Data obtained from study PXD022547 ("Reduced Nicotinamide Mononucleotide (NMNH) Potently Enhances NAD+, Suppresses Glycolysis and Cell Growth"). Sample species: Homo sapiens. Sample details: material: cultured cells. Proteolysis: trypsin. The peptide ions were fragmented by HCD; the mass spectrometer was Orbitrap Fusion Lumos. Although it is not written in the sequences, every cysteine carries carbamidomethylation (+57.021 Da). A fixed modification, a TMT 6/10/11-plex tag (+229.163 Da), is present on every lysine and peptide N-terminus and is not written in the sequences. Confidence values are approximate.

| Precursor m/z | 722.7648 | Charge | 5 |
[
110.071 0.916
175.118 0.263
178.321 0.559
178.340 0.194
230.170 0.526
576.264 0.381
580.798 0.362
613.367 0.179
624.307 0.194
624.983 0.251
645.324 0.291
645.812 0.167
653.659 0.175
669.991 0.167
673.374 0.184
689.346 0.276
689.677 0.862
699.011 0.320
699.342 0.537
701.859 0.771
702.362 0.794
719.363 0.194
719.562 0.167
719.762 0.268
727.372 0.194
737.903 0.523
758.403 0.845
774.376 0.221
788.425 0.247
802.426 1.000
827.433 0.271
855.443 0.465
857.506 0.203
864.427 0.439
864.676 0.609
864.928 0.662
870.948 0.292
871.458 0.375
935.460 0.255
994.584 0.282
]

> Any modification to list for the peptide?
No.

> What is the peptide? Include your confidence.
1. DACIIEKGEEHCGHLIEAHKECMR, probability 99%

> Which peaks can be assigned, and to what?
802.426 b5 | 110.071 imm. H | 758.403 y10²⁺ | 702.362 y9²⁺ 13C | 701.859 y9²⁺ | 699.342 b14³⁺ 13C | 230.170 cleaved tag | 737.903 b9²⁺ | 855.443 y12²⁺ | 576.264 b3 | 580.798 y7²⁺ | 699.011 b14³⁺ | 870.948 b11²⁺ | 645.324 y8²⁺ | 689.346 b4 | 719.762 p-NH3⁵⁺ 13C2 | 175.118 y1 | 935.460 y13²⁺ | 719.363 p-NH3⁵⁺ | 673.374 b8²⁺ | 719.562 p-NH3⁵⁺ 13C